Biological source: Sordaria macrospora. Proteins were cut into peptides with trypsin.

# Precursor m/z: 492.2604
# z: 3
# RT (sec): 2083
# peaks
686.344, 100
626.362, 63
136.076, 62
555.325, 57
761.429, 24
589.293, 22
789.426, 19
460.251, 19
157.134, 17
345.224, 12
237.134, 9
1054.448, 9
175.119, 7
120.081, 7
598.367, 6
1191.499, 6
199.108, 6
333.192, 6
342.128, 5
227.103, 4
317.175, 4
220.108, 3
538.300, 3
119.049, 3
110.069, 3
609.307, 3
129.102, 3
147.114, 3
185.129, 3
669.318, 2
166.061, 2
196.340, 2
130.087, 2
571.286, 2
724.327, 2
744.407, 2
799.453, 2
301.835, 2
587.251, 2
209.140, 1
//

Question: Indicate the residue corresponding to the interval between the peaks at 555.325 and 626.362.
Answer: It works out to 71.037, which fits alanine (A) (residue mass 71.037).

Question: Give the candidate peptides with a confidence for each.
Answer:
#1 RLLGDAYPEDVAR (prob. 99%)

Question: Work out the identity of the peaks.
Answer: 136.076 -> immonium Y, 175.119 -> y1, 199.108 -> internal PE-CO, 227.103 -> internal PE, 342.128 -> internal PED, 345.224 -> y3, 460.251 -> y4, 538.300 -> b5-NH3, 555.325 -> b5, 571.286 -> y5-H2O, 589.293 -> y5, 598.367 -> a6, 626.362 -> b6, 669.318 -> y6-NH3, 686.344 -> y6, 761.429 -> a7, 789.426 -> b7

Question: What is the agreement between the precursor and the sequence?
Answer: Error +1.2 ppm vs. calculated m/z 492.2598.

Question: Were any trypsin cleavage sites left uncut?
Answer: missed=1; after R1.